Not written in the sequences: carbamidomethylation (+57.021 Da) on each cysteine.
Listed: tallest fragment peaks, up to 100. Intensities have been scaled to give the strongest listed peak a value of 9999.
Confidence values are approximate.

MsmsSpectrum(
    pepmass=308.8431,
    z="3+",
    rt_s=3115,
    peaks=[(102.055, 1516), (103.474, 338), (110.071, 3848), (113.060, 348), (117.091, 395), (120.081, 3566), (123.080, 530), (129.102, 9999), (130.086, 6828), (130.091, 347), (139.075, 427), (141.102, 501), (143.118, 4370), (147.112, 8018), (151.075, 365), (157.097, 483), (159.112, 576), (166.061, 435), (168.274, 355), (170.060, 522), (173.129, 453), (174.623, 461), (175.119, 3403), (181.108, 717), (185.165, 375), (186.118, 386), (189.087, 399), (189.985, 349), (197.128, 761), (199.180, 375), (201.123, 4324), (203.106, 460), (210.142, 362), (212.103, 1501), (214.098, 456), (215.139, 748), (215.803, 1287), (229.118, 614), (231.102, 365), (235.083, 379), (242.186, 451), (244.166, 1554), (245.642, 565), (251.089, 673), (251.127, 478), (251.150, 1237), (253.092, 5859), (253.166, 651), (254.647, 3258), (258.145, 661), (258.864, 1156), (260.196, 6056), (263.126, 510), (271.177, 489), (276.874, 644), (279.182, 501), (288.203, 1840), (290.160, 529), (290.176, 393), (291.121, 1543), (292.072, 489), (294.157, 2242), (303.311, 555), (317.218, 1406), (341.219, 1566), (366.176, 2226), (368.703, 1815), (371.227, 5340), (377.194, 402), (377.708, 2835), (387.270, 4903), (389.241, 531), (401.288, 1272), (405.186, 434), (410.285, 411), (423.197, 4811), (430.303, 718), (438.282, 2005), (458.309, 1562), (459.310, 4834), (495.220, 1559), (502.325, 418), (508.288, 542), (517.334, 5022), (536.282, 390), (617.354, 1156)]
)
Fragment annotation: 102.055: E immonium, 110.071: H immonium, 129.102: y1-H2O, 130.086: y1-NH3, 143.118: a2, 147.112: y1, 186.118: y3-H2O++, 212.103: b4++, 242.186: y2-H2O, 260.196: y2, 290.160: b3-H2O, 366.176: int. IHD, 368.703: y6-H2O++, 371.227: y3-H2O, 377.708: y6++, 389.241: y3, 405.186: b4-H2O, 423.197: b4, 495.220: int. HDLE, 502.325: y4, 508.288: a5, 536.282: b5, 617.354: y5
Hits:
1) GIHDLELK, toss-up, 50%
2) GLHDLELK, toss-up, 50%
Precursor neutral mass: 923.507 Da

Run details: Proteins were digested with trypsin. Spectra were acquired on Q Exactive HF.